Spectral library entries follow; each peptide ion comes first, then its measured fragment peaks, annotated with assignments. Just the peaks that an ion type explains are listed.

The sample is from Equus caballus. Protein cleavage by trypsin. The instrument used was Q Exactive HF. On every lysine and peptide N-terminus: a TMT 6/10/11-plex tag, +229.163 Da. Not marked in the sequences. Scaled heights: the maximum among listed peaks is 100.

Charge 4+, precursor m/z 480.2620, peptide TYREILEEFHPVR
110.07 -> 100.0 [imm H]
112.09 -> 2.6 [imm R-NH3]
120.08 -> 42.4 [imm F]
136.08 -> 2.6 [imm Y]
158.09 -> 4.9 [y1-NH3]
169.13 -> 14.3 [internal PV-CO]
175.12 -> 42.7 [y1]
186.12 -> 5.2 [y3++]
197.13 -> 8.3 [internal PV]
215.14 -> 4.7 [internal EI-CO]
230.17 -> 8.5 [whole tag]
235.12 -> 2.6 [internal HP]
241.08 -> 1.3 [internal EE-H2O]
243.13 -> 3.1 [internal EI]
254.65 -> 4.0 [y4++]
257.14 -> 3.2 [internal FH-CO]
257.16 -> 5.1 [y2-NH3]
259.09 -> 1.2 [internal EE]
274.19 -> 9.3 [y2]
285.13 -> 5.3 [internal FH]
325.69 -> 3.6 [b3++]
331.22 -> 4.1 [b1]
353.23 -> 4.9 [y3-H2O]
354.21 -> 10.0 [y3-NH3]
371.24 -> 64.4 [y3]
390.22 -> 8.3 [b4++]
446.76 -> 5.6 [b5++]
494.28 -> 2.1 [b2]
503.30 -> 7.2 [b6++]
508.30 -> 6.6 [y4]
567.82 -> 26.8 [b7++]
632.34 -> 22.7 [b8++]
655.37 -> 1.8 [y5]
705.88 -> 2.3 [b9++]
762.40 -> 8.3 [b4-NH3]
784.41 -> 1.4 [y6]
875.48 -> 5.1 [b5-NH3]
892.51 -> 1.1 [b5]
913.45 -> 1.2 [y7]
988.57 -> 1.8 [b6-NH3]
1005.59 -> 1.1 [b6]
1106.64 -> 1.4 [a7]
1134.63 -> 3.6 [b7]
1235.68 -> 3.4 [a8]
1263.67 -> 3.4 [b8]
Conf.: 99%